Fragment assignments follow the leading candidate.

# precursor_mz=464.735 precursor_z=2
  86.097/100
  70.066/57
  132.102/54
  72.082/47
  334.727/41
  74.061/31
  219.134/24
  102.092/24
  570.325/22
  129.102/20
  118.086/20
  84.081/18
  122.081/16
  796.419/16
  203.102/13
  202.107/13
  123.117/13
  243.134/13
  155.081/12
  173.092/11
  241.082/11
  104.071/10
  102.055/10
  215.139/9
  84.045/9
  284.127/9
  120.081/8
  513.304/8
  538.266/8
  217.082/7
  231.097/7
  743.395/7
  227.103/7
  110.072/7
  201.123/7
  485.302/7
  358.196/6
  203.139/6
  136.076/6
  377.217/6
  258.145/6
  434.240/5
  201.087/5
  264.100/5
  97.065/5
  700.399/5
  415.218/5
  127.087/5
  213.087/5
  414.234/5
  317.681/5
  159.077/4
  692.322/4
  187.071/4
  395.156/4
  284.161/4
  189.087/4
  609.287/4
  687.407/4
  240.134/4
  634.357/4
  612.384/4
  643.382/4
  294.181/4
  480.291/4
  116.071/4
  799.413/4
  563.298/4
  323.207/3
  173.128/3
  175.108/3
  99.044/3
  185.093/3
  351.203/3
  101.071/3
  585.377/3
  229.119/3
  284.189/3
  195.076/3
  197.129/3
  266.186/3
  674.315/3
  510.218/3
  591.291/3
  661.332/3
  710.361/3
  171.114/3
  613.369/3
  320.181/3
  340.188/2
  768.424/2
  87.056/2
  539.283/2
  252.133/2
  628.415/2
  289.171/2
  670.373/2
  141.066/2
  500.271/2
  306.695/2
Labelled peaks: immonium P (70.07), immonium V (72.08), immonium T (74.06), immonium E-H2O (84.05), a1 (102.06), y1 (118.09), y2-H2O (201.12), y2 (219.13), a2 (231.10), b2-H2O (241.08), internal GPP (252.13), internal PPV (294.18), y3 (320.18), internal GPPV (351.20), b4-H2O (395.16), b5 (510.22), b6 (609.29), y7 (670.37), b7-H2O (692.32), y8 (799.41)
Top candidate: EEGPPVTTV
Estimated probability: 99%
Mods: none; Monoisotopic mass: 927.4549 Da; Explained intensity: 28%; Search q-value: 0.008; Precursor neutral mass: 927.455 Da

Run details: The analysed material came from Homo sapiens. The study asks how the aminopeptidase ERAP2 shapes the peptide repertoire presented by HLA-B*40:02, an MHC class I allele linked to ankylosing spondylitis. HLA-B*40:02-bound peptides from wild-type and CRISPR ERAP2-knockout C1R-B*40:02 transfectant cells were compared by label-free quantitative LC-MS/MS, with three independent preparations per cell line. Conditions of this sample: strain: HMy2.C1R transfected with HLA-B*40:02; material: B lymphoblastoid cells; extract: HLA class I-bound peptides (W6/32 immunoaffinity, acid elution). The peptides went into the measurement without being digested by a protease. The fragmentation method was HCD, and the measurements were made on Q Exactive.